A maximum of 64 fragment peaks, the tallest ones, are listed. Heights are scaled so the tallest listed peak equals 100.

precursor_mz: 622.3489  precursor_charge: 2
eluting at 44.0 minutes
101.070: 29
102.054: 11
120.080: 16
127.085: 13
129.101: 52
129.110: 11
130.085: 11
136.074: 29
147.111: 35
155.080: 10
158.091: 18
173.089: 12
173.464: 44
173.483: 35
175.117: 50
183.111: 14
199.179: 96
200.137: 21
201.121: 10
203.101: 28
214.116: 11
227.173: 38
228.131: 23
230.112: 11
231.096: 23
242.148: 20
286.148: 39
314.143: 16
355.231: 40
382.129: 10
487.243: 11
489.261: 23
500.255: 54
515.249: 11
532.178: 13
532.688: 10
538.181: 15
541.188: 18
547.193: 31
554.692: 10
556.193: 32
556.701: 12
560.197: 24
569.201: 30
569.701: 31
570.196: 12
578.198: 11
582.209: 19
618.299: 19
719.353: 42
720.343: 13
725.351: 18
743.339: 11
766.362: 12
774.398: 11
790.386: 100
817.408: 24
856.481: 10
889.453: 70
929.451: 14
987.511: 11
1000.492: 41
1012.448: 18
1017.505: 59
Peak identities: 147.11 y1, 489.26 y4, 618.30 y5, 719.35 y6, 790.39 y7, 889.45 y8, 1017.51 y9, 227.17 b2, 355.23 b3, 129.10 y1-H2O, 130.09 y1-NH3, 1000.49 y9-NH3, 500.26 y9-H2O++, 199.18 a2, 101.07 immonium Q, 102.05 immonium E
Match: IIQVATENVEK, probability 99%
Mods: none
Monoisotopic mass: 1242.6820 Da
Bond coverage: 7 of 10
Observed mass: 1242.683 Da

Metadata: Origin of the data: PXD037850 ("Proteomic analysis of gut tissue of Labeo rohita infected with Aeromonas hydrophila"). Species: Labeo rohita. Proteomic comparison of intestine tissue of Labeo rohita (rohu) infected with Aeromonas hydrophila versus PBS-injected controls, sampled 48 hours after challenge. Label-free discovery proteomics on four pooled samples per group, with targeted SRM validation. The sample: material: intestine tissue; treatment: vehicle (PBS injection); time: 48 hours post infection. Digested with trypsin. Acquisition: HCD on Orbitrap Fusion.